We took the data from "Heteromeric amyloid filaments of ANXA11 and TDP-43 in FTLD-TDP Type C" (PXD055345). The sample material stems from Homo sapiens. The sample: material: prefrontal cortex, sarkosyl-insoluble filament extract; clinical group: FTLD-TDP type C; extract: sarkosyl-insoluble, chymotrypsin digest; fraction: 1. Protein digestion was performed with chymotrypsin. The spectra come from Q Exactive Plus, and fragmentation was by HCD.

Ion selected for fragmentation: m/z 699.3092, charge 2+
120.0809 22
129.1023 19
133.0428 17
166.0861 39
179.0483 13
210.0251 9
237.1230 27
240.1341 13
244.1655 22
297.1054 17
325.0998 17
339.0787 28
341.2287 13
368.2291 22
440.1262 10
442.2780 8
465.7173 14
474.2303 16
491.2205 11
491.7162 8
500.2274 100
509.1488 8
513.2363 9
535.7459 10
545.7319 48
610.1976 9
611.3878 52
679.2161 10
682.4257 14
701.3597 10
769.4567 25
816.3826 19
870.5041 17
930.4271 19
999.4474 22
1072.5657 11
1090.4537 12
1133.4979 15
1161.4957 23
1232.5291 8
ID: RLATGSDDNC[Carbamidomethyl]AAF, 0.99
Error: -0.2 ppm | Matched intensity: 38% | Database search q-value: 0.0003 | Organism: Homo sapiens
Peaks accounted for: 545.7319: b(10)^2 | 166.0861: y(1) | 237.1230: y(2) | 1161.4957: b(11) | 120.0809: Imm-F | 816.3826: b(8) | 930.4271: b(9) | 133.0428: Imm-C(cam) | 1133.4979: a(11) | 465.7173: b(9)^2 | 341.2287: b(3) | 1090.4537: b(10) | 701.3597: b(7) | 442.2780: b(4) | 1232.5291: b(12)